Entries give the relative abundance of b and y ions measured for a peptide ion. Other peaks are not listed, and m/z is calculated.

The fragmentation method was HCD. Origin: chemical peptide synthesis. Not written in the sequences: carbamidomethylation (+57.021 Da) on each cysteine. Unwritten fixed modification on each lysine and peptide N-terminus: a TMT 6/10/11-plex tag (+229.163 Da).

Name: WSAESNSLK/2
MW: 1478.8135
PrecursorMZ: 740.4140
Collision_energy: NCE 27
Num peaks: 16
376.276 87 y1
416.250 100 b1
489.360 20 y2
503.282 38 b2
574.319 34 b3
576.392 26 y3
690.435 20 y4
703.361 60 b4
777.467 64 y5
790.393 14 b5
904.436 13 b6
906.509 25 y6
977.547 27 y7
991.468 18 b7
1064.578 66 y8
1104.552 20 b8

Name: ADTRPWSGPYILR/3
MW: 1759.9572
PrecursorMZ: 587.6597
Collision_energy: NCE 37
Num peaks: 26
175.119 39 y1
288.203 4 y2
301.207 7 b1
331.205 3 y5^2+
337.195 14 b4^2+
401.287 3 y3
403.232 2 y7^2+
416.234 77 b2
517.282 6 b3
522.277 2 b7^2+
544.798 5 y9^2+
550.788 16 b8^2+
564.350 2 y4
599.314 4 b9^2+
622.849 2 y10^2+
661.403 7 y5
673.383 100 b4
680.846 42 b10^2+
718.425 15 y6
730.886 1 y12^2+
737.388 20 b11^2+
793.930 9 b12^2+
805.457 30 y7
991.536 8 y8
1088.589 36 y9
1360.685 2 b10

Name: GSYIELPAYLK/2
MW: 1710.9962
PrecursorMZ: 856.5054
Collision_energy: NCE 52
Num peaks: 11
287.192 41 b1
374.224 100 b2
376.276 23 y1
489.360 8 y2
537.287 85 b3
650.371 27 b4
652.423 4 y3
723.460 2 y4
779.414 24 b5
820.513 2 y5
892.498 2 b6